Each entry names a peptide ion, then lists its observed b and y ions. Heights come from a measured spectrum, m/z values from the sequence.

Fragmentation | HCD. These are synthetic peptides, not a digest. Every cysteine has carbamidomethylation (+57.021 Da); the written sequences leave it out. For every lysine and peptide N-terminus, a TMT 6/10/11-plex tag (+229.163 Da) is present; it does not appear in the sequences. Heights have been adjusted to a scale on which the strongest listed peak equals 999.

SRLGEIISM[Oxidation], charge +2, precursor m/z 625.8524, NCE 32
166.053	325	y1
253.085	581	y2
366.169	46	y3
386.729	581	b5^2
443.271	604	b6^2
473.303	70	b2
499.813	999	b7^2
543.329	976	b8^2
643.409	23	b4
772.451	395	b5
885.536	534	b6
998.620	465	b7
1085.652	163	b8

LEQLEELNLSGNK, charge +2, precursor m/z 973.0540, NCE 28
343.254	500	b1
376.276	500	y1
472.297	999	b2
547.340	500	y3
600.355	500	b3
634.372	999	y4
713.440	500	b4
842.482	500	b5
861.499	500	y6
971.525	500	b6
974.583	500	y7

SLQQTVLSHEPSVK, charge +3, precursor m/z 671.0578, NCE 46
317.202	320	b1
376.276	999	y1
430.286	609	b2
475.344	260	y2
558.345	829	b3
562.376	310	y3
659.429	879	y4
686.403	579	b4
787.451	709	b5
788.472	260	y5
886.520	340	b6
999.604	110	b7
1086.636	100	b8

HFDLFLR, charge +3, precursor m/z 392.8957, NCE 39
175.119	470	y1
184.118	180	b1^2
257.652	30	b2^2
288.203	240	y2
315.166	310	b3^2
367.229	999	b1
435.271	350	y3
514.298	50	b2
548.355	230	y4
629.324	220	b3
663.382	140	y5
742.409	10	b4
810.451	20	y6

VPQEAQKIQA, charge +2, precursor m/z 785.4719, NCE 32
329.239	999	b1
426.291	10	b2
554.350	20	b3
620.377	110	b7^2
621.356	210	y9^2
676.919	130	b8^2
683.393	30	b4
688.456	40	y4
740.948	120	b9^2
754.430	20	b5
816.514	30	y5
882.488	10	b6
887.551	40	y6
1016.594	30	y7
1144.652	10	y8
1241.705	350	y9

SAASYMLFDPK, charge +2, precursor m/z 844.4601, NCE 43
317.202	210	b1
376.276	230	y1
388.239	210	b2
459.276	200	b3
473.328	999	y2
546.308	280	b4
588.355	20	y3
709.372	240	b5
840.412	180	b6
848.508	10	y5
953.496	60	b7
1100.565	10	b8
1215.592	50	b9

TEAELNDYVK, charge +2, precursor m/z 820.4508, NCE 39
331.218	350	b1
376.276	999	y1
460.260	609	b2
475.344	320	y2
531.298	350	b3
638.407	609	y3
660.340	669	b4
753.434	130	y4
773.424	220	b5
867.477	140	y5
887.467	110	b6
980.561	110	y6
1002.494	519	b7
1109.604	40	y7
1165.557	130	b8
1180.641	60	y8
1264.626	60	b9
1309.684	30	y9

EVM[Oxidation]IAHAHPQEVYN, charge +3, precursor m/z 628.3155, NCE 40
133.061	999	y1
296.124	440	y2
359.213	220	b1
458.281	480	b2
463.752	739	b6^2
499.271	569	b7^2
567.800	879	b8^2
605.317	450	b3
616.326	90	b9^2
680.356	250	b10^2
718.401	260	b4
744.877	330	b11^2
789.438	400	b5
794.411	30	b12^2
926.497	210	b6
997.534	270	b7
1134.593	90	b8

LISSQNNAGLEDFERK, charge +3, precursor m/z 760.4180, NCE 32
266.692	360	y2^2
331.213	30	y3^2
343.254	569	b1
376.276	430	y1
404.748	999	y4^2
456.338	400	b2
462.261	340	y5^2
526.782	50	y6^2
532.377	60	y2
543.370	200	b3
583.324	30	y7^2
611.835	110	y8^2
630.402	110	b4
647.354	140	y9^2
661.419	20	y3
704.375	100	y10^2
758.461	190	b5
761.397	220	y11^2
808.488	140	y4
825.426	100	y12^2
872.504	130	b6
912.458	829	y14^2
923.515	80	y5
952.489	130	b15^2
969.000	799	y15^2
986.547	120	b7
1052.557	250	y6
1057.584	110	b8
1114.605	130	b9
1165.641	30	y7
1222.663	150	y8
1227.689	40	b10
1293.700	50	y9
1356.732	80	b11
1407.743	20	y10
1471.759	190	b12
1521.786	30	y11
1747.870	30	b14

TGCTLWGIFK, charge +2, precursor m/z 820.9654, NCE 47
331.218	599	b1
376.276	849	y1
388.239	430	b2
523.344	649	y2
548.270	939	b3
636.428	90	y3
649.318	999	b4
693.450	290	y4
762.402	480	b5
879.529	90	y5
948.481	110	b6
992.613	20	y6
1005.503	220	b7
1118.587	20	b8

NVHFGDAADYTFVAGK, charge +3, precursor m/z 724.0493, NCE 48
290.674	430	b3^2
302.205	10	y4^2
344.213	480	b1
364.208	110	b4^2
376.276	130	y1
392.719	150	b5^2
433.297	370	y2
443.282	849	b2
450.232	999	b6^2
485.751	200	b7^2
504.334	470	y3
521.269	80	b8^2
578.783	210	b9^2
580.340	509	b3
603.403	150	y4
727.409	50	b4
750.471	40	y5
784.430	20	b5
851.519	20	y6
899.457	80	b6
970.494	20	b7
1156.558	30	b9

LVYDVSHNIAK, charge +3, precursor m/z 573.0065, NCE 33
343.254	60	b1
376.276	270	y1
406.253	340	y5^2
442.323	90	b2
447.313	999	y2
449.769	110	y6^2
499.303	160	y7^2
522.290	350	b7^2
560.397	589	y3
579.311	939	b8^2
605.386	50	b3
635.853	220	b9^2
638.348	20	y9^2
671.372	40	b10^2
674.440	719	y4
687.883	30	y10^2
720.413	519	b4
811.499	50	y5
819.481	210	b5
898.531	30	y6
906.513	500	b6

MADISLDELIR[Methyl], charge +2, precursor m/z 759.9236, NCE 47
189.135	999	y1
302.219	60	y2
361.211	320	b1
415.303	110	y3
432.248	150	b2
544.345	310	y4
547.275	969	b3
659.372	30	y5
660.359	230	b4
747.391	200	b5
859.488	20	y7
860.475	40	b6
972.572	50	y8
975.502	180	b7
1104.544	40	b8

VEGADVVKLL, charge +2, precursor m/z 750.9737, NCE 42
329.239	430	b1
458.281	310	b2
515.303	140	b3
586.340	110	b4
602.444	320	y3
628.884	310	b8^2
685.426	80	b9^2
701.367	999	b5
701.512	150	y4
800.435	400	b6
800.581	140	y5
899.504	290	b7
915.608	40	y6
986.645	20	y7
1043.666	70	y8
1172.709	70	y9